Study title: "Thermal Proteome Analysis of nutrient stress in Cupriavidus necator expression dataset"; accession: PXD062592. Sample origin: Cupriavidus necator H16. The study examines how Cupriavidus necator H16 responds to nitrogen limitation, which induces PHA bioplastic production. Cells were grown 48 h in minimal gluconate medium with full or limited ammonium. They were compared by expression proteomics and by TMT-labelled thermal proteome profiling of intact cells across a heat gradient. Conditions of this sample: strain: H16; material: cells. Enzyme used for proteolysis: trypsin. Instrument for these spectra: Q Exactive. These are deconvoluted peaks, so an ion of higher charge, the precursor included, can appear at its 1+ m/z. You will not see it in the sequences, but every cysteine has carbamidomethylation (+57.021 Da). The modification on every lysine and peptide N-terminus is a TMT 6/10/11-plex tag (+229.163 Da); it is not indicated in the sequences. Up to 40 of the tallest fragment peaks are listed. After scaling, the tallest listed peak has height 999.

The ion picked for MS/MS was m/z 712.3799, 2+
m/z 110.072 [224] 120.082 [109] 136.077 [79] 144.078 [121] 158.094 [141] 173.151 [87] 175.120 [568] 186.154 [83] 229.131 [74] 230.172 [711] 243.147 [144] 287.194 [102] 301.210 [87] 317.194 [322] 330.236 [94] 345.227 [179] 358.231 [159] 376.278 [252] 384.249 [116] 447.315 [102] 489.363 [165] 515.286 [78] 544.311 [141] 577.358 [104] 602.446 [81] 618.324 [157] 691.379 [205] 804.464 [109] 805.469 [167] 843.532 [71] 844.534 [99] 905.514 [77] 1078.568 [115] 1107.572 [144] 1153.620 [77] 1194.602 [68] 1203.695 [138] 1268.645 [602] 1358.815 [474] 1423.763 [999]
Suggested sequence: GAWFLTSDAAR
Match confidence: firm
Modifications: only the fixed ones
Calculated monoisotopic mass: 1422.7459 Da
Share of listed intensity explained: 51%
Backbone bonds with an ion: 8 of 10
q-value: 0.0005
Protein's organism: Cupriavidus necator
Assigned peaks:
  120.082 immonium F
  158.094 y1-NH3
  175.120 y1
  229.131 y2-NH3
  230.172 whole tag
  287.194 b1
  317.194 y3
  330.236 a2
  358.231 b2
  544.311 b3
  691.379 b4
  804.464 b5
  905.514 b6
  1107.572 b8
  1423.763 precursor